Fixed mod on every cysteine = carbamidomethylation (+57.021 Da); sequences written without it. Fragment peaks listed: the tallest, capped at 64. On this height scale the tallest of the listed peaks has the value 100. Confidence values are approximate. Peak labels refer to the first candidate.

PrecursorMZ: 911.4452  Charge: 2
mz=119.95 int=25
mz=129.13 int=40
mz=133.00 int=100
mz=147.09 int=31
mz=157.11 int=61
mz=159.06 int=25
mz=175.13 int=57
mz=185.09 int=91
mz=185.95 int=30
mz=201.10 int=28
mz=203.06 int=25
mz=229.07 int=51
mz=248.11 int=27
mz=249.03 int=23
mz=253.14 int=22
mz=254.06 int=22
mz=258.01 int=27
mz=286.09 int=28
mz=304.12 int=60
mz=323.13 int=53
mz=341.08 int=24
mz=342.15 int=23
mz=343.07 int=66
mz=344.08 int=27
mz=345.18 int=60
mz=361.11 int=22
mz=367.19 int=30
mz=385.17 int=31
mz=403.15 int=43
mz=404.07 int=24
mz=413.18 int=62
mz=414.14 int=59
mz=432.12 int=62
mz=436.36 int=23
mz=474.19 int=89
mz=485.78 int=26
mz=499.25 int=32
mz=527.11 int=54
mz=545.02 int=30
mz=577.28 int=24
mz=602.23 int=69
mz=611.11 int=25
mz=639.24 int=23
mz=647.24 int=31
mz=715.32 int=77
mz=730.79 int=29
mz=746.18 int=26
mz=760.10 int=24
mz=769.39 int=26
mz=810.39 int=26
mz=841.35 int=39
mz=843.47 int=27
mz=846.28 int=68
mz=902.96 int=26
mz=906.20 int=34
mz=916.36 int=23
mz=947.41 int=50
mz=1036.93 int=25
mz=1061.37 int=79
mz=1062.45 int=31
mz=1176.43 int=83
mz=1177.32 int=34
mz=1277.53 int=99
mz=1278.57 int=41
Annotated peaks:
175.13,y(1)+ +R
304.12,y(2)+ +E
403.15,y(3)+ +V
474.19,y(4)+ +A
602.23,y(5)+ +Q
715.32,y(6)+ +L
846.28,y(7)+ +M
947.41,y(8)+ +T
1061.37,y(9)+ +N
1176.43,y(10)+ +D
1277.53,y(11)+ +T
639.24,y(11)++
185.09,b(2)+ +AL
345.18,b(3)+ +C
432.12,b(4)+ +S
286.09,y(2)-H2O+
810.39,y(14)-H2O++
527.11,b(5)-H2O+
157.11,a(2)+ or y(1)-H2O+
1062.45,y(9)+ isotope
1177.32,y(10)+ isotope
1278.57,y(11)+ isotope
ID: ALCSITDNTMLQAVER
Posterior probability: 99%
Precursor mass error: -0.1 ppm; Explained intensity: 48%; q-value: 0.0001; Observed mass: 1820.876 Da; Stretches of unproven order: A1-L2

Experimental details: Organisms in this study: Drosophila melanogaster and Homo sapiens. Conditions of this sample: strain: S2. The protein sample was treated with trypsin for digestion. Spectra were acquired on Orbitrap Fusion. Fragment masses are of low resolution, good to about 0.5 m/z.